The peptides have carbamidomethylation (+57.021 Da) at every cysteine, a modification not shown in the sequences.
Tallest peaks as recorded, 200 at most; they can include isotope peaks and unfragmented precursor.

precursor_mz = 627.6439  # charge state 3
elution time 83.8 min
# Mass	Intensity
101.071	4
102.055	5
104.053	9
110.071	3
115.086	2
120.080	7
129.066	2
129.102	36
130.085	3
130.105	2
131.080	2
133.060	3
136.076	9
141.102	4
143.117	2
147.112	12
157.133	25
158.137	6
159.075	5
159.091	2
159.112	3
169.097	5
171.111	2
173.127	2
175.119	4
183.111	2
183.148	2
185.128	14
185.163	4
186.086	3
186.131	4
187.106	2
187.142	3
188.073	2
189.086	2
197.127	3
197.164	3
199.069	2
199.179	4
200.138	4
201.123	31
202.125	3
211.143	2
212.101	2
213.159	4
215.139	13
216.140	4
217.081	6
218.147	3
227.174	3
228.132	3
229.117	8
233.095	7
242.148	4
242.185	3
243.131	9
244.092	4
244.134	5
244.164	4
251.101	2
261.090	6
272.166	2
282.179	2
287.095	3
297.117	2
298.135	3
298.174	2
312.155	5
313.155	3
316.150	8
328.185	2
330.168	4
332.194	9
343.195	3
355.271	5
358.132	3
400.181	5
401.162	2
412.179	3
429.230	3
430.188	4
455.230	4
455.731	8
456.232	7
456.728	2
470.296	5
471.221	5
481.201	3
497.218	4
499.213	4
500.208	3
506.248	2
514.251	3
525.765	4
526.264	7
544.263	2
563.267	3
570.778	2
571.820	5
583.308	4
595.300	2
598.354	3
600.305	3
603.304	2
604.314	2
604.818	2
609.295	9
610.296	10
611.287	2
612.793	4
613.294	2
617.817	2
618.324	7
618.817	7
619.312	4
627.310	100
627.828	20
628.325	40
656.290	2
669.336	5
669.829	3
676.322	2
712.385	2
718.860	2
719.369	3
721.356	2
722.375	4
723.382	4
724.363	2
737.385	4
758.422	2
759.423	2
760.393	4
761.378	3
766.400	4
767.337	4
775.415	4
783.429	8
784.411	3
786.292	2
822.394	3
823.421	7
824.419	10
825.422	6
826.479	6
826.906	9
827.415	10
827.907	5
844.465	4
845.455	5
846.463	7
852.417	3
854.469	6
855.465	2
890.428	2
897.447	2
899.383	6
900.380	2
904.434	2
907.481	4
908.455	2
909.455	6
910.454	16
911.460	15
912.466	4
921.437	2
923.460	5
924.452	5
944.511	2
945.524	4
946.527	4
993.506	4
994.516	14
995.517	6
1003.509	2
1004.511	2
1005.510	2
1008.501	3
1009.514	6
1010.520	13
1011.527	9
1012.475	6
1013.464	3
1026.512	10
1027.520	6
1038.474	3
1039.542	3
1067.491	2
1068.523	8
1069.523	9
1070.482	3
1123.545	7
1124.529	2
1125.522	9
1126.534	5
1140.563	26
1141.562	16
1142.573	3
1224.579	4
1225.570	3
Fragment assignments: 102.06 Imm-E, 129.10 y1-H2O, 130.09 y1-NH3, 130.11 y1-H2O isotope, 136.08 Imm-Y, 147.11 y1, 200.14 y2-H2O, 201.12 a2, 202.13 a2 isotope, 218.15 y2, 229.12 b2, 298.14 b3-H2O, 316.15 b3, 330.17 y3-NH3, 544.26 b5, 563.27 y10^2, 612.79 y11^2, 613.29 y11^2 isotope, 669.34 y12^2, 723.38 y6, 826.91 y15^2, 827.42 y15^2 isotope, 852.42 y7, 1038.47 y9, 1125.52 y10, 1126.53 y10 isotope, 1224.58 y11
Assignment: DISEVIVSGEEGYREAK (very likely, 90%)
Theoretical neutral mass: 1879.9163 Da
Explained intensity: 17%
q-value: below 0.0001
Order not fixed by the main ion series: D1-I2, E4-V5, G9-E10, G12-E15

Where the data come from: A ground-truth metaproteomics dataset built to benchmark statistical methods for differential protein abundance. Six microbes were grown in biological quadruplicate under one or two conditions (temperature, light, medium, or closely related strains) and their peptides were mixed at defined ratios into three background matrices (mouse feces, sterile corn root, gnotobiotic mouse feces), giving 13 mixes of different complexity in quadruplicate; pure cultures were also measured. Enzyme used for proteolysis: trypsin. These are HCD spectra acquired on Orbitrap Exploris 480.